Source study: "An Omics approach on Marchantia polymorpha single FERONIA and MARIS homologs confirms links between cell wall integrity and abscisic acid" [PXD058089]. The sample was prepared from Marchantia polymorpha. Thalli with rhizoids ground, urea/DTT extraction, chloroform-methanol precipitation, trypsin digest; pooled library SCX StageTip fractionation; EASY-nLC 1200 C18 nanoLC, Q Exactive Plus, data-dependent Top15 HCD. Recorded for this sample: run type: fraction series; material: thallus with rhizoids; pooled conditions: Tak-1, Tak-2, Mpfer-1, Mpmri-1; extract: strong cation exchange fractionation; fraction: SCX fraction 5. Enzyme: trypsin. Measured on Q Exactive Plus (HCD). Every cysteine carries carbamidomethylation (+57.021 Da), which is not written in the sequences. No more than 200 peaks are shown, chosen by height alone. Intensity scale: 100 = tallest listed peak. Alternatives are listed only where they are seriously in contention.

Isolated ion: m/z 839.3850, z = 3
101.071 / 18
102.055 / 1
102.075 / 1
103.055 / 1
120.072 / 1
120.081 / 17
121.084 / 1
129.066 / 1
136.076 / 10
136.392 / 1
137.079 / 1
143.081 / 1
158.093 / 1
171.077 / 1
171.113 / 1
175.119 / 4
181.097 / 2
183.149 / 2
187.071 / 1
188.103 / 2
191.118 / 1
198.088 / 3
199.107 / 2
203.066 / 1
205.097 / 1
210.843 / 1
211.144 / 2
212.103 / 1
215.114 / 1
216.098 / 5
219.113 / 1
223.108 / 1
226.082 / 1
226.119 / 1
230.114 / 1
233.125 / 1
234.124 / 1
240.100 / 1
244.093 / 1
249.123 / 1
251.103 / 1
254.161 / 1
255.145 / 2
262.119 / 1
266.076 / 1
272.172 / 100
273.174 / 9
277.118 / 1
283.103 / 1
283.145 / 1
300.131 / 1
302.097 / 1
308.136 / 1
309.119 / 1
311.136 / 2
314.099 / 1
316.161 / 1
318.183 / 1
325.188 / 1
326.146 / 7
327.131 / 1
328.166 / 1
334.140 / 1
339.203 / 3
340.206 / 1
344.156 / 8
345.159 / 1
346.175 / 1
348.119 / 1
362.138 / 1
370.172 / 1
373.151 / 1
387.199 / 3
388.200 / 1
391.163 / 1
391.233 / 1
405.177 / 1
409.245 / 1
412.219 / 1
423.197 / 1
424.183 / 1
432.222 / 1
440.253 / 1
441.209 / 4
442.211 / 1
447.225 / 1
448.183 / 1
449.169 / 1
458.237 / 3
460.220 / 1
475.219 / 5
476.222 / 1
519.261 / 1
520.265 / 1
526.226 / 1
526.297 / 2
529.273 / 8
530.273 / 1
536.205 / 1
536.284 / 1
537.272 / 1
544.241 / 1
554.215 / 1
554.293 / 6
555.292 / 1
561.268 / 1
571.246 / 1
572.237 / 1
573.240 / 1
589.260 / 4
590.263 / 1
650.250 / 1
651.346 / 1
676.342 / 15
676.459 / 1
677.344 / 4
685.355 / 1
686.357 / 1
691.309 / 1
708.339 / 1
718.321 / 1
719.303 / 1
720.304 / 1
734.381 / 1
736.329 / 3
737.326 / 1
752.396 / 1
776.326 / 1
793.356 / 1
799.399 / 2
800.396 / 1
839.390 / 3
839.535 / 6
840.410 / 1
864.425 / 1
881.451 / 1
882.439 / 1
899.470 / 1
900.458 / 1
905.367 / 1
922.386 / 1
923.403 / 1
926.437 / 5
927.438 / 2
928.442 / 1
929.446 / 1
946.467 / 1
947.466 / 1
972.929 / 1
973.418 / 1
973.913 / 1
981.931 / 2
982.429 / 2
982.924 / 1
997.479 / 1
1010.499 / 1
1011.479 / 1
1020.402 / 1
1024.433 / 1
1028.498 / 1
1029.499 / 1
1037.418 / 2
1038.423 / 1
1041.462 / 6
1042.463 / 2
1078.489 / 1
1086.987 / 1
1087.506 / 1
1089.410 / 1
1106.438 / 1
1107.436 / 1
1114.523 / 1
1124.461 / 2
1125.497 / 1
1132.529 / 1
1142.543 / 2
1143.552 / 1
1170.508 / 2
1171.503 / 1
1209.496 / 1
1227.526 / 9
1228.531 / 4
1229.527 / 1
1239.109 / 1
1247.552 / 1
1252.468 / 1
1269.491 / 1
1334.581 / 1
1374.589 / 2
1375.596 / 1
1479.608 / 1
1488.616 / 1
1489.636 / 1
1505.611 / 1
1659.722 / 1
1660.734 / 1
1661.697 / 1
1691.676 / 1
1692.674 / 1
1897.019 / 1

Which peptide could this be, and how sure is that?
NTQPLPTFENFGEDSYFAADPR, 99%

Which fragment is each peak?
{"101.071": "immonium Q", "102.055": "immonium E", "102.075": "immonium Q iso1", "120.081": "immonium F", "121.084": "immonium F iso1", "136.076": "immonium Y", "137.079": "immonium Y iso1", "143.081": "internal-AA", "158.093": "y1-NH3", "171.113": "internal-PT-CO", "175.119": "y1", "181.097": "internal-PT-H2O", "183.149": "internal-PL-CO", "187.071": "internal-GE", "188.103": "a2", "191.118": "internal-FA-CO", "198.088": "b2-H2O", "199.107": "internal-PT", "203.066": "internal-DS", "205.097": "internal-FG", "211.144": "internal-PL", "212.103": "internal-TQ-H2O", "216.098": "b2", "219.113": "internal-FA", "223.108": "internal-SY-CO", "226.082": "internal-EN-H2O", "226.119": "internal-QP", "230.114": "internal-TQ", "234.124": "internal-NF-CO", "244.093": "internal-EN", "249.123": "internal-TF", "251.103": "internal-SY", "254.161": "y2-H2O", "255.145": "y2-NH3", "262.119": "internal-NF", "272.172": "y2", "273.174": "y2 iso1", "277.118": "internal-FE", "302.097": "internal-GED", "316.161": "a3", "326.146": "b3-H2O", "327.131": "b3-NH3", "328.166": "internal-PTF-H2O", "334.140": "internal-FGE", "339.203": "internal-QPL", "340.206": "internal-QPL iso1", "344.156": "b3", "345.159": "b3 iso1", "346.175": "internal-PTF", "370.172": "y3-NH3", "373.151": "internal-FEN-H2O", "387.199": "y3", "388.200": "y3 iso1", "391.163": "internal-FEN", "405.177": "internal-FAAD", "409.245": "internal-PLPT", "423.197": "b4-H2O", "424.183": "b4-NH3", "440.253": "internal-TQPL", "441.209": "b4", "442.211": "b4 iso1", "448.183": "internal-ENFG", "449.169": "internal-FGED", "458.237": "y4", "475.219": "internal-PTFE", "476.222": "internal-PTFE iso1", "526.297": "a5", "529.273": "y5", "530.273": "y5 iso1", "536.284": "b5-H2O", "537.272": "b5-NH3", "554.293": "b5", "555.292": "b5 iso1", "589.260": "internal-PTFEN", "590.263": "internal-PTFEN iso1", "651.346": "b6", "676.342": "y6", "677.344": "y6 iso1", "685.355": "internal-PLPTFE", "686.357": "internal-PLPTFE iso1", "734.381": "b7-H2O", "736.329": "internal-PTFENF", "737.326": "internal-PTFENF iso1", "752.396": "b7", "881.451": "b8-H2O", "882.439": "b8-NH3", "899.470": "b8", "926.437": "y8", "927.438": "y8 iso1", "928.442": "y8 iso2", "929.446": "y8 iso3", "972.929": "y17-H2O^2+", "973.418": "y17-NH3^2+", "973.913": "y17-NH3^2+ iso1", "981.931": "y17^2+", "982.429": "y17^2+ iso1", "982.924": "y17^2+ iso2", "1010.499": "b9-H2O", "1011.479": "b9-NH3", "1024.433": "y9-NH3", "1028.498": "b9", "1029.499": "b9 iso1", "1041.462": "y9", "1042.463": "y9 iso1", "1078.489": "y19-NH3^2+", "1142.543": "b10", "1143.552": "b10 iso1", "1170.508": "y10", "1171.503": "y10 iso1", "1227.526": "y11", "1228.531": "y11 iso1", "1229.527": "y11 iso2", "1374.589": "y12", "1375.596": "y12 iso1", "1659.722": "b15-H2O", "1660.734": "b15-H2O iso1"}

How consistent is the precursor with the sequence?
The error is +1.6 ppm, given a calculated m/z of 839.3837.